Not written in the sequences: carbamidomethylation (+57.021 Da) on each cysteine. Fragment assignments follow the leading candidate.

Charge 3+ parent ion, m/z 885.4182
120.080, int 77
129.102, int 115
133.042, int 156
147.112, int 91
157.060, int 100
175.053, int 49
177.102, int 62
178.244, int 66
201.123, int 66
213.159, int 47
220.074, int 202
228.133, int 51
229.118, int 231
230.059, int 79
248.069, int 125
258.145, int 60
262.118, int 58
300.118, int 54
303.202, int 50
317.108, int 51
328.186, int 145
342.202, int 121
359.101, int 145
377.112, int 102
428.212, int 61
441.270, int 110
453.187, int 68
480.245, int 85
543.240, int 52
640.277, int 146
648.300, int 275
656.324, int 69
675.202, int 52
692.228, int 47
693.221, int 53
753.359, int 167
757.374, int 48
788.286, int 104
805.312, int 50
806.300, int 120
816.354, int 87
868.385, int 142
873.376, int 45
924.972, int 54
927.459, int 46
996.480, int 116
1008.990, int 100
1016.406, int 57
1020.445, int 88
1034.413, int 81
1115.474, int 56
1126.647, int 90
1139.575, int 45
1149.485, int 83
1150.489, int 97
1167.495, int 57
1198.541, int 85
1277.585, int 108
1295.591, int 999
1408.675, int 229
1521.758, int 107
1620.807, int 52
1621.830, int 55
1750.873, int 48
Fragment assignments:
mz,ion
120.080,immonium F
129.102,y1-H2O
133.042,a1
147.112,y1
201.123,internal VE-CO
213.159,internal IV
220.074,a2
228.133,internal NI
229.118,internal VE
230.059,b2-H2O
248.069,b2
258.145,y2-H2O
300.118,internal PSD
328.186,internal VEV
342.202,internal IVE
359.101,b3-H2O
377.112,b3
428.212,internal PSDK
441.270,internal IVEV
480.245,y4
543.240,internal PSDKD
640.277,y5
648.300,y11++
656.324,internal PSDKDL
675.202,b6-NH3
692.228,b6
753.359,y6
788.286,b7-NH3
805.312,b7
868.385,y7
924.972,y16++
996.480,y8
1016.406,b9-NH3
1115.474,b10-NH3
1198.541,y10
1277.585,y11-H2O
1295.591,y11
1408.675,y12
1521.758,y13
First choice: CSESNNIVEVIIPSDKDLCGFEK via the M+1 peak - 0.90
Measured neutral mass: 2653.233 Da (M+1 peak)

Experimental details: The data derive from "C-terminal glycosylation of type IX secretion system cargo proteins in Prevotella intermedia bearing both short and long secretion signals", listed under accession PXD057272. The sample under study is from Prevotella intermedia ATCC 25611 = DSM 20706. The sample: strain: ATCC 25611; medium: brain-heart infusion and tryptic soy broth with hemin, vitamin K and cysteine; time: 24 h growth. Proteolytic enzyme: trypsin. The spectra were recorded on Orbitrap Fusion Lumos.